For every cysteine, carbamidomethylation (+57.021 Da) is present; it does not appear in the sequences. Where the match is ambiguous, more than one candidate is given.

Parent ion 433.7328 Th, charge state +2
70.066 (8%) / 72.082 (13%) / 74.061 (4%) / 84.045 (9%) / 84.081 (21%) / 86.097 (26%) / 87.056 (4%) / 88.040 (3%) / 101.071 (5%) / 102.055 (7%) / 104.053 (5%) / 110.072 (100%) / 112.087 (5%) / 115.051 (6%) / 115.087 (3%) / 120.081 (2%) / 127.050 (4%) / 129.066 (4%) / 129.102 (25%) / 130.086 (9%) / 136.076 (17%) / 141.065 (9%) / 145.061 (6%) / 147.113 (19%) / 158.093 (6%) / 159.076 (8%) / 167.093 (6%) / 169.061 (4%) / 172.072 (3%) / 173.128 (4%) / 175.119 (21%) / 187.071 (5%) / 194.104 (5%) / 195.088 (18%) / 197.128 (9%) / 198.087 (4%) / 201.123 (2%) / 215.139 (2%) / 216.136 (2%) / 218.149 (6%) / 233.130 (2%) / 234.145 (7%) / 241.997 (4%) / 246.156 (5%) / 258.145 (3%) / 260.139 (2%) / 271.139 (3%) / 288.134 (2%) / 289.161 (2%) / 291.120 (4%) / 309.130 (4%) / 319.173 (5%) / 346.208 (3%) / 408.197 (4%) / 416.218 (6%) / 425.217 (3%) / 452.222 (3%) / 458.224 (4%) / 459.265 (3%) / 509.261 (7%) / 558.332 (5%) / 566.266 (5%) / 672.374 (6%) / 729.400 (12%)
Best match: HGNVVNAR
Certainty: almost certain, 99%
Mods: none | Monoisotopic mass: 865.4518 Da | Explained intensity: 43% | Bonds covered: 6 of 7 | Order not fixed by the main ion series: V5-N6
What each peak is: 72.082: immonium V, 87.056: immonium N, 110.072: immonium H, 112.087: immonium R-NH3, 158.093: y1-NH3, 167.093: a2, 172.072: int(GN), 175.119: y1, 195.088: b2, 246.156: y2, 271.139: int(GNV), 291.120: b3-H2O, 309.130: b3, 408.197: b4, 425.217: p-NH3++, 459.265: y4, 558.332: y5, 672.374: y6, 729.400: y7

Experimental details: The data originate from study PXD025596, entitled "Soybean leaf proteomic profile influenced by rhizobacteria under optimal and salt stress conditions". This sample is of Glycine max origin. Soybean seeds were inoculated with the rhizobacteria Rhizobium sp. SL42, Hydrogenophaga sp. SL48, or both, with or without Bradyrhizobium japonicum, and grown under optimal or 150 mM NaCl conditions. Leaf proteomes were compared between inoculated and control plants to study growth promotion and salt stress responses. Conditions of this sample: material: leaf; setting: growth chamber, vermiculite; time: 28 days after planting. Cleavage enzyme: trypsin. Mass spectrometer used: Q Exactive HF.